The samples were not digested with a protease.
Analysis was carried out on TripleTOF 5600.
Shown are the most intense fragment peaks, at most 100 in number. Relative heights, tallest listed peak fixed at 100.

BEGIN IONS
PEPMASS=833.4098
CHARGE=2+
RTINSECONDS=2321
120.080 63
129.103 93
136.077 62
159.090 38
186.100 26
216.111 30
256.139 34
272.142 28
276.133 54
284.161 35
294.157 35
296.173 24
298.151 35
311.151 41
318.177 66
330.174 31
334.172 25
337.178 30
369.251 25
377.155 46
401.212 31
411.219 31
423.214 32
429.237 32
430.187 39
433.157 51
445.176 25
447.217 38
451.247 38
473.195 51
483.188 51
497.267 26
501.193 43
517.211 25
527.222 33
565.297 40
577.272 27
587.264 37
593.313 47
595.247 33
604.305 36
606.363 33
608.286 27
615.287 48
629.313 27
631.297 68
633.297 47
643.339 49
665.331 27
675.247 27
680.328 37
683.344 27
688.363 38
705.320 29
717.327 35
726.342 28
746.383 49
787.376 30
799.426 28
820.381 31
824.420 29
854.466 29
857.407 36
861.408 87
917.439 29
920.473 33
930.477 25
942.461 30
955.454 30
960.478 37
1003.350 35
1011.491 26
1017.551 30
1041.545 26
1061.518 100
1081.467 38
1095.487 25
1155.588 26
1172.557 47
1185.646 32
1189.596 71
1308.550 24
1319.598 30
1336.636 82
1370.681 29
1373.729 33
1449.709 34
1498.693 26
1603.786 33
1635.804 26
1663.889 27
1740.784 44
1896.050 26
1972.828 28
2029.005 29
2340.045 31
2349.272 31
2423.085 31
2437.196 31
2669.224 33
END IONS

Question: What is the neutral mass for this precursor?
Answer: The calculation (m/z − 1.00728) × 2 returns 1664.805 Da.

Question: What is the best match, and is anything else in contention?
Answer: {"TDIFQTVDLWEGKN": "near certain, 99%"}

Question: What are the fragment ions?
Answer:
* 318.177 = y3
* 447.217 = y4
* 633.297 = y5
* 746.383 = y6
* 861.408 = y7
* 960.478 = y8
* 1061.518 = y9
* 1189.596 = y10
* 1336.636 = y11
* 1449.709 = y12
* 330.174 = b3
* 430.187 = y4-NH3
* 615.287 = y5-H2O
* 942.461 = y8-H2O
* 1172.557 = y10-NH3
* 1319.598 = y11-NH3
* 824.420 = parent-H2O++
* 429.237 = int(TVDL)
* 120.080 = imm F
* 159.090 = imm W

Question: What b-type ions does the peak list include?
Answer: b3.